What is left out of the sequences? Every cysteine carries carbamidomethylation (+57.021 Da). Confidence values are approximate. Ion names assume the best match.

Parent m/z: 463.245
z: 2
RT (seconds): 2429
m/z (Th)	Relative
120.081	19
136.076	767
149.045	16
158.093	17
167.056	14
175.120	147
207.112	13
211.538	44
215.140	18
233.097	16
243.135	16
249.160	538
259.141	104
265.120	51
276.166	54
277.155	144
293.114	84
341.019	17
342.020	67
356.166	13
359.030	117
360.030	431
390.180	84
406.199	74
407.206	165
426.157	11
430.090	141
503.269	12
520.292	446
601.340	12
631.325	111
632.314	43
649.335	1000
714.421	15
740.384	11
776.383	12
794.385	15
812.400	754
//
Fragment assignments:
- y(1) +R, 175.120
- y(2) +T, 276.166
- y(3) +M, 407.206
- y(4) +L, 520.292
- y(5) +E, 649.335
- y(6) +Y, 812.400
- b(2) +IY, 277.155
- b(3) +E, 406.199
- y(1)-NH3, 158.093
- y(3)-NH3, 390.180
- y(4)-NH3, 503.269
- y(5)-H2O, 631.325
- y(6)-H2O, 794.385
- b(2)-H2O, 259.141
- b(5)-H2O, 632.314
- a(2), 249.160
- internal-EL-CO, 215.140
- internal-MT, 233.097
- internal-EL, 243.135
- internal-YE-CO, 265.120
- internal-YE, 293.114
- Y immonium, 136.076
Ranking:
1. IYELMTR: 99%
Monoisotopic mass: 924.4739 Da; Matched intensity: 83%; Backbone bonds with an ion: 6 of 6; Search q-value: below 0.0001; Taxon: Brucella abortus

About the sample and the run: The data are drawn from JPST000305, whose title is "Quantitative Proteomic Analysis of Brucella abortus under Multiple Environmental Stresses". Material from Brucella abortus was analysed. Experimental condition: strain: 104-M; material: cells. Enzyme used for proteolysis: trypsin. Instrument | Q Exactive.